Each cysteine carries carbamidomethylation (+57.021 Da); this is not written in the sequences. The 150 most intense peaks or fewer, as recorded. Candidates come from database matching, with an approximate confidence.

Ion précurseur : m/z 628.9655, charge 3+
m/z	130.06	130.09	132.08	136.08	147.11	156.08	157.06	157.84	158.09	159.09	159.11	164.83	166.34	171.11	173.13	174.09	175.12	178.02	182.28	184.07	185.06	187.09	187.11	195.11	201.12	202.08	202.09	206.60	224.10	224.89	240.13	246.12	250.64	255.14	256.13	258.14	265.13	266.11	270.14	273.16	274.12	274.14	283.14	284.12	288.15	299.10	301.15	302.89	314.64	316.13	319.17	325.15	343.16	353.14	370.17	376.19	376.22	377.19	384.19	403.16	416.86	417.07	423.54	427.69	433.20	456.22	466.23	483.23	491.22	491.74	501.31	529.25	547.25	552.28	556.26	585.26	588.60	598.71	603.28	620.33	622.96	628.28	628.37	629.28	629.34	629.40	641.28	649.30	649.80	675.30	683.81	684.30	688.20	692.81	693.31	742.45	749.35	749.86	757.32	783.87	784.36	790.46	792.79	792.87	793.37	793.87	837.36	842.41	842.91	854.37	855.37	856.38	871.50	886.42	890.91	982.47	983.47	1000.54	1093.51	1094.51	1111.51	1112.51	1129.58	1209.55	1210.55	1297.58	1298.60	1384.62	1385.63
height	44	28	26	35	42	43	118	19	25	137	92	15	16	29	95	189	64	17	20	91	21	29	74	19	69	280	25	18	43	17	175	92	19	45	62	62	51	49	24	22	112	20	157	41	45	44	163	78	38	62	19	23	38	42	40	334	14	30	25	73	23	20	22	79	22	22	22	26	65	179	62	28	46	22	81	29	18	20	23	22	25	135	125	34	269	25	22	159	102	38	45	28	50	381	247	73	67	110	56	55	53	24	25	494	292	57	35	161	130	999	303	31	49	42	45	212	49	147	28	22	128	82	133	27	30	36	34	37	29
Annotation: y1 = 175.12; y3 = 319.17; y4 = 376.19; y5 = 491.22; y6 2+ = 314.64; y7 = 757.32; y8 = 854.37; y8 2+ = 427.69; y9 = 982.47; y9 2+ = 491.74; y10 = 1111.51; y10 2+ = 556.26; y11 = 1297.58; y11 2+ = 649.30; y12 = 1384.62; y12 2+ = 692.81; y13 2+ = 749.35; y14 2+ = 792.87; y15 2+ = 842.41; b2 = 202.08; b3 = 301.15; b14 2+ = 783.87; y1-NH3 = 158.09; y9-NH3 2+ = 483.23; y10-H2O = 1093.51; y10-H2O 2+ = 547.25; y12-H2O 2+ = 683.81; y12-NH3 2+ = 684.30; b2-H2O = 184.07; b2-NH3 = 185.06; b3-H2O = 283.14; b3-NH3 = 284.12; b4-H2O = 370.17; a2 = 174.09; a3 = 273.16; p-H2O 3+ = 622.96; SV-CO internal = 159.11; SL-CO internal = 173.13; SV internal = 187.11; SL internal = 201.12; SW-CO internal = 246.12; SVS-H2O internal = 256.13; SLS-H2O internal = 270.14; SW internal = 274.12; SVS internal = 274.14; SLS internal = 288.15; WE internal = 316.13; SWE internal = 403.16; Imm-W = 159.09; y4 iso1 = 377.19; y11 2+ iso1 = 649.80; y12 2+ iso1 = 693.31; y13 2+ iso1 = 749.86; b14 2+ iso1 = 784.36; y14 2+ iso1 = 793.37; y14 2+ iso2 = 793.87; y15 2+ iso1 = 842.91; y8 iso1 = 855.37; y8 iso2 = 856.38; y9 iso1 = 983.47; y10-H2O iso1 = 1094.51; y10 iso1 = 1112.51; y12 iso1 = 1385.63
Match: NSVSLSWEKPEHDGGSR
Match confidence: 99%
Formula: C79H121N25O29 | Theoretical neutral mass: 1883.8762 Da | From protein: Titin (Ttn, A2ASS6) | Location: 23852-23868 | Stretches of unproven order: N1-S2, G15-S16
Another precursor seems to contribute: KEEELQAALAR, 2+, precursor 629.34. Ions: b2 = 258.14; y5 = 501.31; y7 = 742.45; y8 = 871.50; y9 = 1000.54; y10 = 1129.58

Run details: The sample was obtained from Mus musculus. Sample conditions: genotype: wild type; treatment: anti-MCCA antibody pull-down. enzyme=trypsin. Measured on Q Exactive (HCD).